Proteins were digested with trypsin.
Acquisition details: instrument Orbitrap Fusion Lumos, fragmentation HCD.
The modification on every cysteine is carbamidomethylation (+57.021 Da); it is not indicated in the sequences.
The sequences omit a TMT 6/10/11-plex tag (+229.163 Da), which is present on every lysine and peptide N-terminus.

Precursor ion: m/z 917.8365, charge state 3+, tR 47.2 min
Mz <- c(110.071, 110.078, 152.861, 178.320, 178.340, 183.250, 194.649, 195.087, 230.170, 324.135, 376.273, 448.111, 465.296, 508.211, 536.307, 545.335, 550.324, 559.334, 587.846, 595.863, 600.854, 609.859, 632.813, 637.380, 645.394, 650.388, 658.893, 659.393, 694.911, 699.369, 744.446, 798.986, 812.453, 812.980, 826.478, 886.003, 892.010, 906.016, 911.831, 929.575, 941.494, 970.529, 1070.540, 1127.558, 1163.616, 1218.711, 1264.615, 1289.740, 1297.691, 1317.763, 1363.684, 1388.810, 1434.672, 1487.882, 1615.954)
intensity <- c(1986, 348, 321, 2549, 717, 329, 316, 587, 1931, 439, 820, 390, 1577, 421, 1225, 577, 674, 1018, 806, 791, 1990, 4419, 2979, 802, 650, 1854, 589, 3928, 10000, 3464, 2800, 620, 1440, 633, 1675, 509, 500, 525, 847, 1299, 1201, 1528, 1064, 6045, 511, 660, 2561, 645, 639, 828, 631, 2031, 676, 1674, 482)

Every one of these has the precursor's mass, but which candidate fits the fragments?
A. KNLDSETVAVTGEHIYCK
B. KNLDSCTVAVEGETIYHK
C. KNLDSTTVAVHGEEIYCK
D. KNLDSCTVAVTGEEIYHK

It is C, KNLDSTTVAVHGEEIYCK. The matched b and y ions number 7 for A, 3 for B, 22 for C and 3 for D.

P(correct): 99%
Peaks accounted for:
ion	m/z
y(1) +K	376.273
y(2) +C	536.307
y(3) +Y	699.369
y(4) +I	812.453
y(5) +E	941.494
y(6) +E	1070.540
y(7) +G	1127.558
y(8) +H	1264.615
y(8)²⁺	632.813
y(9) +V	1363.684
b(4)	929.575
b(4)²⁺	465.296
b(6)²⁺ +ST	559.334
b(7) +T	1218.711
b(7)²⁺	609.859
b(8)²⁺ +V	659.393
b(9) +A	1388.810
b(9)²⁺	694.911
b(10) +V	1487.882
b(10)²⁺	744.446
b(11)²⁺ +H	812.980
b(14)²⁺ +GEE	970.529
b(6)-H2O²⁺	550.324
b(7)-H2O²⁺	600.854
b(8)-H2O²⁺	650.388
p-H2O³⁺	911.831
HG internal	195.087
imm(H)	110.071
intact tag	230.170